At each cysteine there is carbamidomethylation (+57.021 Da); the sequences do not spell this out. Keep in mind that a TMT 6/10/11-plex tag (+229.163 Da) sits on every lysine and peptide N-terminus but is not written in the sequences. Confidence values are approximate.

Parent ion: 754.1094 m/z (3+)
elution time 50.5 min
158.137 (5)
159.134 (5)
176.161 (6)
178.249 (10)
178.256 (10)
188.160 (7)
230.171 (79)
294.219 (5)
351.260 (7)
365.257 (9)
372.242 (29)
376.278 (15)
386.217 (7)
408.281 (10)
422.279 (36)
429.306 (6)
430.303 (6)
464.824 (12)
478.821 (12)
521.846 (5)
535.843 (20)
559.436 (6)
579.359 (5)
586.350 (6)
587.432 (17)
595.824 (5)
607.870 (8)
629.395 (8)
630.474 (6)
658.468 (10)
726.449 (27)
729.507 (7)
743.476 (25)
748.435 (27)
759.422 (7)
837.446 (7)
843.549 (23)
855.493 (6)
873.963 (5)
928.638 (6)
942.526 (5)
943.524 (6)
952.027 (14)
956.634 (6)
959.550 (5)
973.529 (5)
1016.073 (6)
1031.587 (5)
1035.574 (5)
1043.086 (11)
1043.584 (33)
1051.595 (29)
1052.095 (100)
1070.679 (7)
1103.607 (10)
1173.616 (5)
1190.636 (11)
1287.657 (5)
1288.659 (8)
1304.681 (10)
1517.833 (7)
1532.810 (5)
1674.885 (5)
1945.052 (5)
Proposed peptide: KAANINSGSSEPNRK 99%
Precursor mass error: +7.1 ppm | Share of listed intensity explained: 58% | Backbone bonds with an ion: 11 of 14 | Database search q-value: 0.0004 | Organism: Desulfitobacterium hafniense | Precursor neutral mass: 2259.306 Da
Labelled peaks: 230.171 is tag ion; 422.279 is b4(2+); 372.242 is y4(2+); 748.435 is precursor-NH3(3+); 726.449 is y4-NH3; 743.476 is y4; 843.549 is b4; 535.843 is b6(2+); 587.432 is b1; 376.278 is y1; 478.821 is b5(2+); 1190.636 is y9; 1304.681 is y10; 1103.607 is y8; 658.468 is b2; 365.257 is b3(2+); 607.870 is b8(2+); 629.395 is y3-NH3; 837.446 is y14(2+); 1070.679 is b6; 1517.833 is b11; 729.507 is b3; 759.422 is b11(2+); 630.474 is a2; 559.436 is a1; 928.638 is a5; 956.634 is b5; 855.493 is y5-NH3; 959.550 is y6; 595.824 is y9(2+); 1173.616 is y9-NH3; 579.359 is b7(2+); 1287.657 is y10-NH3; 294.219 is b1(2+); 942.526 is y6-NH3

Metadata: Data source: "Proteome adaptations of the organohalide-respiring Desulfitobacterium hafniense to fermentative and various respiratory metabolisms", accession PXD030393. The sample was obtained from Desulfitobacterium hafniense DCB-2. Conditions of this sample: strain: DCB-2; material: cells; extract: OFF-Gel peptide fraction; fraction: 12. Proteolytic enzyme: trypsin. Fragmentation was carried out by HCD, with Orbitrap Fusion Lumos as the instrument.